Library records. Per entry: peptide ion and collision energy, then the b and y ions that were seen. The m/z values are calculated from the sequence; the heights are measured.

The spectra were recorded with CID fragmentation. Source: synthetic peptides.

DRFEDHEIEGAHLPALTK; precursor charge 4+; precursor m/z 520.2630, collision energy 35
147.113 1 y1
181.126 1 y3^2+
210.106 1 b3^2+
248.160 4 y2
260.497 1 y7^3+
265.171 9 y5^2+
267.449 1 b6^3+
272.135 1 b2
284.176 1 y8^3+
303.184 1 y9^3+
310.463 1 b7^3+
321.713 3 y6^2+
332.140 1 b5^2+
346.198 1 y10^3+
348.158 1 b8^3+
361.245 3 y3
390.242 5 y7^2+
391.172 2 b9^3+
400.670 11 b6^2+
410.179 1 b10^3+
419.204 1 b3
425.761 1 y8^2+
432.282 5 y4
454.272 7 y9^2+
465.191 19 b7^2+
472.593 15 y13^3+
479.544 100 b12^3+
529.334 59 y5
548.246 9 b4
549.590 5 b14^3+
553.949 1 y15^3+
573.269 12 b15^3+
575.335 20 y11^2+
586.254 9 b9^2+
602.972 3 y16^3+
610.964 4 b16^3+
614.765 16 b10^2+
639.856 19 y12^2+
642.419 17 y6
644.646 5 b17^3+
650.284 46 b11^2+
655.006 1 y17^3+
663.273 11 b5
718.813 55 b12^2+
765.899 1 y14^2+
775.355 10 b13^2+
779.477 1 y7
800.332 2 b6
830.420 1 y15^2+
850.515 1 y8
859.400 6 b15^2+
903.955 1 y16^2+
907.536 1 y9
915.942 4 b16^2+
929.375 1 b7
966.466 1 b17^2+
1036.579 1 y10
1042.459 1 b8
1171.501 1 b9
1228.523 1 b10
1299.560 2 b11

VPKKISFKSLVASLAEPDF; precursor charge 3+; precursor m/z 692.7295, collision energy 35
197.128 1 b2
227.163 1 b4^2+
281.113 1 y2
325.223 1 b3
327.221 1 b6^2+
378.166 17 y3
400.755 1 b7^2+
453.318 1 b4
464.803 1 b8^2+
507.209 1 y4
508.319 1 b9^2+
564.861 1 b10^2+
578.246 1 y5
614.395 2 b11^2+
649.913 2 b12^2+
653.434 1 b6
712.377 1 y13^2+
749.971 5 b14^2+
778.362 1 y7
785.490 11 b15^2+
800.503 1 b7
812.435 1 y15^2+
850.011 100 b16^2+
876.483 1 y16^2+
898.538 1 b17^2+
928.598 1 b8
940.530 1 y17^2+
948.467 1 y9
956.051 16 b18^2+
989.056 1 y18^2+
1015.630 1 b9
1061.551 1 y10
1128.714 1 b10
1148.583 1 y11
1227.782 1 b11
1298.819 1 b12
1385.851 1 b13
1423.747 1 y13
1498.936 1 b14
1510.779 1 y14

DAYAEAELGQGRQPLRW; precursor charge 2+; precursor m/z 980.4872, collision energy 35
350.135 2 b3
361.198 1 y2
421.172 1 b4
474.282 1 y3
520.791 1 y8^2+
549.302 1 y9^2+
550.214 1 b5
571.335 9 y4
605.844 16 y10^2+
621.251 1 b6
631.294 1 b12^2+
670.365 1 y11^2+
695.323 1 b13^2+
699.394 5 y5
705.884 21 y12^2+
743.850 1 b14^2+
750.294 3 b7
770.405 1 y13^2+
800.392 1 b15^2+
805.924 3 y14^2+
855.495 1 y6
863.378 2 b8
878.442 23 b16^2+
887.455 73 y15^2+
912.516 2 y7
920.400 1 b9
922.974 100 y16^2+
1040.575 1 y8
1048.458 1 b10
1097.596 1 y9
1105.480 1 b11
1210.680 1 y10
1261.581 8 b12
1339.723 1 y11
1389.639 8 b13
1410.760 1 y12
1486.692 1 b14
1539.803 1 y13
1599.776 2 b15
1610.840 1 y14
1755.877 1 b16
1773.903 1 y15
1844.940 1 y16

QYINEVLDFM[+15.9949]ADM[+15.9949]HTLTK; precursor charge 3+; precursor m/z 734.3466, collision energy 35
248.160 3 y2
292.129 2 b2
300.179 1 y5^2+
361.245 4 y3
373.697 9 y6^2+
405.213 2 b3
431.210 1 y7^2+
462.292 5 y4
466.729 3 y8^2+
540.247 6 y9^2+
599.351 8 y5
613.781 31 y10^2+
648.299 2 b5
671.294 33 y11^2+
727.836 29 y12^2+
746.387 3 y6
747.367 2 b6
777.371 86 y13^2+
841.892 43 y14^2+
860.451 2 b7
861.413 11 y7
870.374 2 b14^2+
898.913 100 y15^2+
932.451 8 y8
955.455 54 y16^2+
975.478 1 b8
1027.964 2 b17^2+
1036.987 2 y17^2+
1079.486 3 y9
1122.547 1 b9
1226.554 2 y10
1269.582 1 b10
1340.619 1 b11
1341.581 1 y11
1455.646 1 b12

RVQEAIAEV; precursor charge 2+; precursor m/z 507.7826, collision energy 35
247.129 5 y2
256.177 1 b2
257.143 1 b4^2+
292.661 1 b5^2+
318.166 16 y3
349.203 3 b6^2+
384.722 16 b7^2+
431.250 4 y4
449.243 100 b8^2+
502.287 1 y5
513.278 1 b4
584.315 6 b5
631.330 1 y6
697.399 41 b6
759.388 1 y7
768.436 22 b7
858.457 1 y8
897.479 15 b8

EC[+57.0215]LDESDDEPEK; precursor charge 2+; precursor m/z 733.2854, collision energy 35
276.155 2 y2
290.081 6 b2
373.208 66 y3
403.165 4 b3
502.251 22 y4
518.192 2 b4
588.749 11 y10^2+
617.278 17 y5
647.234 7 b5
668.764 4 y11^2+
732.305 1 y6
819.337 100 y7
849.293 2 b7
948.379 42 y8
964.320 7 b8
1063.406 61 y9
1093.363 14 b9
1176.490 24 y10
1190.415 1 b10
1319.458 3 b11

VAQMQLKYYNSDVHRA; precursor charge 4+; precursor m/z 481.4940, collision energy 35
161.433 1 y4^3+
171.113 3 b2
192.111 1 y3^2+
228.786 1 y6^3+
241.645 5 y4^2+
246.156 1 y2
266.800 1 y7^3+
299.159 2 y5^2+
299.171 2 b3
321.154 1 y8^3+
342.675 1 y6^2+
375.509 1 y9^3+
383.215 3 y3
399.696 1 y7^2+
400.228 1 b7^2+
418.207 1 y10^3+
430.212 1 b4
455.902 2 y11^3+
481.760 1 b8^2+
558.270 1 b5
562.760 2 y9^2+
563.292 2 b9^2+
584.954 100 y14^3+
597.310 4 y5
608.633 52 y15^3+
611.974 5 b15^3+
620.313 1 b10^2+
626.807 1 y10^2+
663.829 1 b11^2+
671.354 1 b6
683.349 2 y11^2+
684.342 2 y6
721.343 3 b12^2+
747.378 3 y12^2+
798.385 1 y7
799.449 1 b7
812.899 4 y13^2+
839.406 1 b14^2+
876.928 1 y14^2+
961.449 1 y8
962.513 1 b8
1124.512 1 y9
1125.576 1 b9
1326.651 1 b11

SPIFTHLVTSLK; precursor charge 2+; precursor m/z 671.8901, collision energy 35
260.197 6 y2
298.176 17 b3
342.179 1 b6^2+
347.229 11 y3
399.248 8 y7^2+
445.245 12 b4
448.255 29 b8^2+
448.277 29 y4
449.771 14 y8^2+
523.306 28 y9^2+
542.295 5 b10^2+
546.292 12 b5
547.345 27 y5
579.848 67 y10^2+
628.374 54 y11^2+
660.429 34 y6
683.351 9 b6
796.435 19 b7
797.488 72 y7
895.504 25 b8
898.536 98 y8
996.551 24 b9
1045.604 100 y9
1083.583 5 b10
1158.688 24 y10
1196.667 7 b11
1255.741 1 y11